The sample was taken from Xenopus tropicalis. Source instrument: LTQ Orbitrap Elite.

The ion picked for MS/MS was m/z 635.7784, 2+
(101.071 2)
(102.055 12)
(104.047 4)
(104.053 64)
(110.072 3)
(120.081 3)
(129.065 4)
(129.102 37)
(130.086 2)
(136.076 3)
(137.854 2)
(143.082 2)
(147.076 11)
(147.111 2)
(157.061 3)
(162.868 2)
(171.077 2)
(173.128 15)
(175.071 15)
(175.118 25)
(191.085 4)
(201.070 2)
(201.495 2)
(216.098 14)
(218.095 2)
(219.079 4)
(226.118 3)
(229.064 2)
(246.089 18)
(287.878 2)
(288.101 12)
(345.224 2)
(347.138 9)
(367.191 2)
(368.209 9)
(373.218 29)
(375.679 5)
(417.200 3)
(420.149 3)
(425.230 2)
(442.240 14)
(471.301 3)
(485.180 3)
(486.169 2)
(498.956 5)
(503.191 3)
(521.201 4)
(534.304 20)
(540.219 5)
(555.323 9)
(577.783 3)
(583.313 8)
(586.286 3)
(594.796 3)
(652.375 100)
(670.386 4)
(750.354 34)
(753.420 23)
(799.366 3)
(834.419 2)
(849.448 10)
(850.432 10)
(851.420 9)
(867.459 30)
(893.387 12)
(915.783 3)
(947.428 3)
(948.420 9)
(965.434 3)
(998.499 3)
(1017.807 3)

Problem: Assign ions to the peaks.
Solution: 104.05 (M immonium); 147.08 (a2); 157.06 (b2-H2O); 175.07 (b2); 175.12 (y1); 191.09 (int SM-CO); 201.07 (int SM-H2O); 216.10 (int NT); 218.10 (int MN-CO); 219.08 (int SM); 246.09 (int MN); 288.10 (b3-H2O); 347.14 (int MNT); 373.22 (y3); 375.68 (y6 2+); 417.20 (y7-H2O 2+); 420.15 (b4); 442.24 (y4-H3PO4); 503.19 (b5-H2O); 521.20 (b5); 540.22 (y4); 555.32 (y5-H3PO4); 652.38 (y6-H3PO4); 750.35 (y6); 753.42 (y7-H3PO4); 867.46 (y8-H3PO4); 947.43 (y8-H2O); 948.42 (y8-NH3); 965.43 (y8)

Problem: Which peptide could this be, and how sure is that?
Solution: SSMNTPLS[+79.9663]PTR - firm

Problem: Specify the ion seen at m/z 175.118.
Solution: The ion observed at m/z 175.118 is y1. It represents the last residue (R), charge 1+.